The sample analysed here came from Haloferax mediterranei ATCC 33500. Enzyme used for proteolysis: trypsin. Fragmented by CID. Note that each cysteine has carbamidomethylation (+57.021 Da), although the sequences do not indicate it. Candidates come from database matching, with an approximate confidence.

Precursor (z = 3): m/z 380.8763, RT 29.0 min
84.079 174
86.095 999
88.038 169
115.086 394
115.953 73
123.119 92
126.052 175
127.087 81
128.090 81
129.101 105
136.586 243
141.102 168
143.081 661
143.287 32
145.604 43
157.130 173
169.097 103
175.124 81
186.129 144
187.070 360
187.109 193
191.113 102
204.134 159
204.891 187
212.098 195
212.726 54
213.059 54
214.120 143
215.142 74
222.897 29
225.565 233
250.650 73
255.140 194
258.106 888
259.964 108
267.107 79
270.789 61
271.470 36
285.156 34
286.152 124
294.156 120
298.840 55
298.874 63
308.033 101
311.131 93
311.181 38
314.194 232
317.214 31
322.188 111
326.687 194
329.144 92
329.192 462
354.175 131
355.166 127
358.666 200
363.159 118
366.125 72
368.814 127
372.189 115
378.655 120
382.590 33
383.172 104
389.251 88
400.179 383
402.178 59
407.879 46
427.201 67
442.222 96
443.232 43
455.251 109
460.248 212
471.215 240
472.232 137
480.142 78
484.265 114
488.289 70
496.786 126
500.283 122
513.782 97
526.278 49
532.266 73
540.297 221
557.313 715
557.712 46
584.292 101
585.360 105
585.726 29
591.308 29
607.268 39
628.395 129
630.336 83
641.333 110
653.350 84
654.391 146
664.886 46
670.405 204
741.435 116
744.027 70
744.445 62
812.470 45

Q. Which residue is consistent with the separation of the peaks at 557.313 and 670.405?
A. The spacing comes out at 113.092. That corresponds to leucine or isoleucine (L/I), residue mass 113.084.

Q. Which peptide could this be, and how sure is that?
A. AAADAALGK[Carbamyl]GPR
Match confidence: 0.90

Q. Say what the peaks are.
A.
  329.192 y3
  250.650 y4^2+
  557.313 y5
  670.405 y6
  741.435 y7
  812.470 y8
  143.081 b2
  214.120 b3
  329.144 b4
  400.179 b5
  471.215 b6
  584.292 b7
  641.333 b8
  255.140 y2-17
  311.181 y3-18
  540.297 y5-17
  455.251 y9-18^2+
  526.278 y11-18^2+
  311.131 b4-18
  115.086 a2
  372.189 a5
  258.106 int(AAD)
  286.152 int(GK[Carbamyl]G)
  86.095 Imm-L/I
  88.038 Imm-D